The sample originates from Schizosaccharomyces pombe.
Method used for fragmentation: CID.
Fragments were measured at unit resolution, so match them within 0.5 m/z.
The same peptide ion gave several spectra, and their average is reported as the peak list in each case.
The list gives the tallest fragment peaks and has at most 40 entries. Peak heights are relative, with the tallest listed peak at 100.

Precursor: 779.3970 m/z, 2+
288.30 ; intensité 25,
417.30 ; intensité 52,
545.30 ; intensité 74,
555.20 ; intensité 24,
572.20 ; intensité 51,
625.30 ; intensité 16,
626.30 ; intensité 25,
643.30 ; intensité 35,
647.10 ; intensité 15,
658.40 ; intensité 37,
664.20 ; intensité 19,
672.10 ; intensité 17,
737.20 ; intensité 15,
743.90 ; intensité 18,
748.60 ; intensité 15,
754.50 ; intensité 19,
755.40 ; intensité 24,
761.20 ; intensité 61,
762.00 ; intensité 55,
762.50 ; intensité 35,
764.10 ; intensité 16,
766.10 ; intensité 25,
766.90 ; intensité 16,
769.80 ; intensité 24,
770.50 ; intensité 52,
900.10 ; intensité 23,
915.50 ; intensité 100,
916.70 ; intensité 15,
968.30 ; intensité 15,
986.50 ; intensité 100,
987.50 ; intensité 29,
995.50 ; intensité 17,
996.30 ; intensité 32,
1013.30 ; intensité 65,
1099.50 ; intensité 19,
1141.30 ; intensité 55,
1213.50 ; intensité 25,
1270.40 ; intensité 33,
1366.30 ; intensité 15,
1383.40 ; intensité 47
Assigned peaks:
- y8, 986.50
- y7, 915.50
- y4, 545.30
- b9, 1013.30
- b10, 1141.30
- parent-H2O++, 770.50
- y3, 417.30
- b5, 572.20
- b12, 1383.40
- y5, 658.40
- b6, 643.30
- b11, 1270.40
- y8 iso1, 987.50
- b6-NH3, 626.30
- y10, 1213.50
- y2, 288.30
- b7-NH3, 755.40
- b5-NH3, 555.20
- y9, 1099.50
- y11++, 672.10
- b9-H2O, 995.50
- b6-H2O, 625.30
Peptide matches:
1. SQENLAEQLQELR: 0.99
Modified residues: none
Explained intensity: 68%
Bonds covered: 10 of 12
Protein's organism: Schizosaccharomyces pombe